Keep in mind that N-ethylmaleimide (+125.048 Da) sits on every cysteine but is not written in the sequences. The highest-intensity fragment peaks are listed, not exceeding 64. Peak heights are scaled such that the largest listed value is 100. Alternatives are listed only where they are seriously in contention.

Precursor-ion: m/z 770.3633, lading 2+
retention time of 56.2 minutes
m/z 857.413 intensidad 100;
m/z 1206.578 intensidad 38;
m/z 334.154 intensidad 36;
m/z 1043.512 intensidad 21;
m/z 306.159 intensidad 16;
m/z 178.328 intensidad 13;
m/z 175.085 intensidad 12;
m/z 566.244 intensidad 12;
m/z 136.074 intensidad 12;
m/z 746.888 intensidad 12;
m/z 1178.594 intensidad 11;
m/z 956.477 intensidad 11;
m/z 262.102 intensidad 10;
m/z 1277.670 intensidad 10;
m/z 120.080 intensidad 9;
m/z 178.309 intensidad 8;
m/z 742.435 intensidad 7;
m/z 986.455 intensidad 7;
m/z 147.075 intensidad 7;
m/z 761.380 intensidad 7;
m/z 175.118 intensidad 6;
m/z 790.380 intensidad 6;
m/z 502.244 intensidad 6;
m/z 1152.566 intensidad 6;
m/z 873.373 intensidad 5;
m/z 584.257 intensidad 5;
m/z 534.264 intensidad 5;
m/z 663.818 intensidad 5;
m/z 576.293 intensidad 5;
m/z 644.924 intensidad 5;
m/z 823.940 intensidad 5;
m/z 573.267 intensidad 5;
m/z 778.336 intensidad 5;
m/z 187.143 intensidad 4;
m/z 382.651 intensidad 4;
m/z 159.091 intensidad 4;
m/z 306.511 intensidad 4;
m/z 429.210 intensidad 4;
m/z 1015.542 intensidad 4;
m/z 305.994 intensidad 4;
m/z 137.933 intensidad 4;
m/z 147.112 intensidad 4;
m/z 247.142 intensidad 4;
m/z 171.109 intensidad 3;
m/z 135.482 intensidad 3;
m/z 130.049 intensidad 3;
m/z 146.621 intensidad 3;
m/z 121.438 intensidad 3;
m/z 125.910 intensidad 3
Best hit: FWYSVPQEQAER (high, 90%)
Mods: none
Elemental formula: C71H98N18O21
Calculated monoisotopic mass: 1538.7154 Da
Error: -2.2 ppm
Intensity explained: 57%
Backbone bonds with an ion: 5 of 11
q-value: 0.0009
Residues the ladder does not order: F1-W2, P6-E11
Annotation:
* 857.413 = y7
* 1206.578 = y10
* 334.154 = b2
* 1043.512 = y9
* 306.159 = a2
* 566.244 = b4-H2O
* 136.074 = Y immonium
* 956.477 = y8
* 120.080 = F immonium
* 175.118 = y1
* 584.257 = b4
* 159.091 = W immonium
* 429.210 = y7++

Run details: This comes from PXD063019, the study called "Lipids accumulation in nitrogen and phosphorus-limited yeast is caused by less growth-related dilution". Species in the dataset: Yarrowia lipolytica and Rhodotorula toruloides. The peptides come from proteins digested with trypsin. Spectra were acquired by HCD fragmentation.